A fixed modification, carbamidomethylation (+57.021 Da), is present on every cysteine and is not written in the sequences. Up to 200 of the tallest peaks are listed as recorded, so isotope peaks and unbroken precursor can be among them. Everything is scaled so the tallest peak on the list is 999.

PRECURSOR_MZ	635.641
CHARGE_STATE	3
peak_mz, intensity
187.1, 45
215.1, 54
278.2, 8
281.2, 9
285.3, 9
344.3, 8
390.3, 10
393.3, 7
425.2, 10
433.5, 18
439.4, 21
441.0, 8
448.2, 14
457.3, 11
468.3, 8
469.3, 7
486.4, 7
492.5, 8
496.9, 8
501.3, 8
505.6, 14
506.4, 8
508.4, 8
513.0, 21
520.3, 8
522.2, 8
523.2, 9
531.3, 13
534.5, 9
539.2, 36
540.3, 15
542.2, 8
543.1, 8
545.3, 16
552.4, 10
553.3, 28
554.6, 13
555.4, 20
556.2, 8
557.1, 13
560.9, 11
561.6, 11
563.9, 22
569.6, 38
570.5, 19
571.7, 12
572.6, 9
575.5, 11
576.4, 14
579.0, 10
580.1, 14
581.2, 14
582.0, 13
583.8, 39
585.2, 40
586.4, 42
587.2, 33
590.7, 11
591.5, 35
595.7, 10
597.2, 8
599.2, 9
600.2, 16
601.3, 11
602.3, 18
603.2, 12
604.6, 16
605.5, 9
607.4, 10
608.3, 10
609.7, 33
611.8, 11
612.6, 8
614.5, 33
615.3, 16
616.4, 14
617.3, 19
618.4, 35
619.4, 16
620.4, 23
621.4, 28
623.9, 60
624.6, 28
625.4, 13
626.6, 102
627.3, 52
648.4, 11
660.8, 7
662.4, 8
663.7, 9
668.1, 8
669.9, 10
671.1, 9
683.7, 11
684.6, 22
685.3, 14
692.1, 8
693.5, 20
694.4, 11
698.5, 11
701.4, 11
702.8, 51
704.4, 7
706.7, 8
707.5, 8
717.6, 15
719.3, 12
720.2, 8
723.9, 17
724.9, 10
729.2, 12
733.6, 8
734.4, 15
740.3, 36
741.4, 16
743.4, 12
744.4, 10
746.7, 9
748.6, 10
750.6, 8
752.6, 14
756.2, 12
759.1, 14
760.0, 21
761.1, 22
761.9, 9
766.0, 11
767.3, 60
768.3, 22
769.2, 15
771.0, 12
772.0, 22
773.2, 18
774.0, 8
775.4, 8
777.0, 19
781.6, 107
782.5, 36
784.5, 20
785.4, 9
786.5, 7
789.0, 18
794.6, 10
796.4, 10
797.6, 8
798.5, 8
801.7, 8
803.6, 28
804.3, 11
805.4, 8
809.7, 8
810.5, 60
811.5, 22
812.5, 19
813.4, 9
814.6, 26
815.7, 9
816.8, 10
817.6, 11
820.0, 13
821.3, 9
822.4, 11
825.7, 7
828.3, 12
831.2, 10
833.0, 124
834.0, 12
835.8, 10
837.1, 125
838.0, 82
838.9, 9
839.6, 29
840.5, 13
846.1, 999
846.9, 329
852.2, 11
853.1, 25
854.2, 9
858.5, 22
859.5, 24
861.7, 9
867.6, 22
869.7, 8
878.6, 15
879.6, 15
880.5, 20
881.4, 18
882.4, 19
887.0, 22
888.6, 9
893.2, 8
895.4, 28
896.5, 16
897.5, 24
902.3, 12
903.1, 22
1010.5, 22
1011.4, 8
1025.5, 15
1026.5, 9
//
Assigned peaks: {"539.2": "y4", "767.3": "y6 +EV", "895.4": "y7 +Q", "586.4": "y9++ +FE", "781.6": "y12++ +DKF", "846.1": "y13++ +E", "215.1": "b2 +TL", "1010.5": "b8", "814.6": "b13++", "187.1": "a2", "837.1": "y13-H2O++ or y13-NH3++", "540.3": "y4 M+1", "768.3": "y6 M+1", "896.5": "y7 M+1", "1011.4": "b8 M+1"}
Best candidate: TLEDKFFEQEVNFMK
Posterior probability: 0.99
Lower-ranked matches: none close
Mods: none; Calculated mass: 1903.9026 Da; Matched intensity: 32%; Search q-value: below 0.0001; Measured neutral mass: 1903.901 Da; Residues whose order the peaks leave open: T1-L2, D4-F6, F7-E8, E10-V11, N12-F13, M14-K15

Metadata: Species: Magallana gigas. Sample conditions: material: gill mitochondria; extract: phosphoprotein-enriched mitochondrial proteins. Protease: trypsin. Expect fragment mass errors of up to 0.5 m/z.